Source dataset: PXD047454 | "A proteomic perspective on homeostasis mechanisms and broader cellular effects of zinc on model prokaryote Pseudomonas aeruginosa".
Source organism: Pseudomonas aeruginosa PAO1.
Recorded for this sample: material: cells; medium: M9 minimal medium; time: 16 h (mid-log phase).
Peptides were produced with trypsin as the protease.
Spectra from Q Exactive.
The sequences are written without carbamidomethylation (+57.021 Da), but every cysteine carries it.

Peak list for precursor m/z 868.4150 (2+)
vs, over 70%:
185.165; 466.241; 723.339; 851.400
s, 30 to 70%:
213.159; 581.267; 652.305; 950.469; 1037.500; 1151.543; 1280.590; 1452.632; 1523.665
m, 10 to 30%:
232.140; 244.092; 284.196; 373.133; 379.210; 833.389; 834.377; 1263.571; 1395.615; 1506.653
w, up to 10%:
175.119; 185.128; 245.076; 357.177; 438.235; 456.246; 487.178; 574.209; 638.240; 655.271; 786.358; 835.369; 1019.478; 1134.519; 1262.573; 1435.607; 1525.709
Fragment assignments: 175.119 -> y1 | 232.140 -> y2 | 379.210 -> y3 | 466.241 -> y4 | 581.267 -> y5 | 652.305 -> y6 | 723.339 -> y7 | 851.400 -> y8 | 950.469 -> y9 | 1037.500 -> y10 | 1151.543 -> y11 | 1280.590 -> y12 | 1395.615 -> y13 | 1452.632 -> y14 | 1523.665 -> y15 | 213.159 -> b2 | 284.196 -> b3 | 456.246 -> b5 | 786.358 -> b8 | 833.389 -> y8-H2O | 834.377 -> y8-NH3 | 1134.519 -> y11-NH3 | 1262.573 -> y12-H2O | 1263.571 -> y12-NH3 | 1435.607 -> y14-NH3 | 1506.653 -> y15-NH3 | 438.235 -> b5-H2O | 185.165 -> a2 | 185.128 -> LA internal | 244.092 -> EN internal | 245.076 -> DE internal | 357.177 -> LAGD internal | 373.133 -> AGDE internal
Ranked matches:
  VLAGDENSVQAADSFGR: 99%
Modified residues: none
Chemical formula: C72H114N22O28
Monoisotopic mass: 1734.8173 Da
Protein match: Protein PilJ (pilJ, P42257)
Residues: 198-214
Organism: Pseudomonas aeruginosa